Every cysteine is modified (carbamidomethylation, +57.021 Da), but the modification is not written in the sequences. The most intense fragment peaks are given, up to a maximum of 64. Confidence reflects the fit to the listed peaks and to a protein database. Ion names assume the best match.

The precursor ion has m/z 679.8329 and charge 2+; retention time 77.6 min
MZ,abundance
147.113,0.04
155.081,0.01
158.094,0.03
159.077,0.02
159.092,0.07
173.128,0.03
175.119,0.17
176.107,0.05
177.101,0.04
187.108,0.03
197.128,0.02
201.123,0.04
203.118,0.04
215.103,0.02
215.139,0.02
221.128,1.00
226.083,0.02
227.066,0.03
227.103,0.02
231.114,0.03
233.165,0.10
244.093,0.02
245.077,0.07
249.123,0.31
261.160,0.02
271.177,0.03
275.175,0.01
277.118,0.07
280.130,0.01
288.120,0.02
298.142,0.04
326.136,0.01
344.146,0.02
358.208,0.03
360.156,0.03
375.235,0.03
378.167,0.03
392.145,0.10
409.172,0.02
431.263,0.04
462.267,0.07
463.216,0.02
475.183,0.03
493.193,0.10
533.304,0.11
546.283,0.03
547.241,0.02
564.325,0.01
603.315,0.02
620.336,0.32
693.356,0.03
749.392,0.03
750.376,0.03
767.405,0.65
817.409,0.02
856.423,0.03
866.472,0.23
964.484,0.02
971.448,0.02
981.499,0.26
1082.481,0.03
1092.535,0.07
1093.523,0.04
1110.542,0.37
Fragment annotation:
m/z 175.119: y1
m/z 375.235: y3
m/z 462.267: y4
m/z 533.304: y5
m/z 620.336: y6
m/z 767.405: y7
m/z 866.472: y8
m/z 981.499: y9
m/z 1110.542: y10
m/z 249.123: b2
m/z 378.167: b3
m/z 493.193: b4
m/z 158.094: y1-NH3
m/z 271.177: y2-NH3
m/z 358.208: y3-NH3
m/z 603.315: y6-NH3
m/z 749.392: y7-H2O
m/z 750.376: y7-NH3
m/z 1092.535: y10-H2O
m/z 1093.523: y10-NH3
m/z 231.114: b2-H2O
m/z 360.156: b3-H2O
m/z 475.183: b4-H2O
m/z 221.128: a2
m/z 159.077: internal-SA
m/z 173.128: internal-SL-CO
m/z 187.108: internal-DV-CO
m/z 201.123: internal-SL
m/z 215.103: internal-DV
m/z 227.066: internal-ED-H2O
m/z 245.077: internal-ED
m/z 277.118: internal-FE
m/z 326.136: internal-EDV-H2O
m/z 344.146: internal-EDV
m/z 392.145: internal-FED
Ranking:
- TFEDVFSASSLR	0.99
Molecular formula: C60H91N15O21
Precursor mass error: -0.1 ppm
Cleavages seen: 9 of 11
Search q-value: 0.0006
Source protein: Tartrate-resistant acid phosphatase type 5 (ACP5, F6WFF6)
Residues: 89-100
Measured neutral mass: 1357.651 Da
Cleavage: one end was not made by the enzyme

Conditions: Sample: Equus caballus. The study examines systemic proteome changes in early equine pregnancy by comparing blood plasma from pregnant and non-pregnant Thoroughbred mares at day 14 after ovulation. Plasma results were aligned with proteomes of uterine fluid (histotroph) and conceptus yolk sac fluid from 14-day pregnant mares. Enzyme: trypsin. Fragmentation technique: HCD.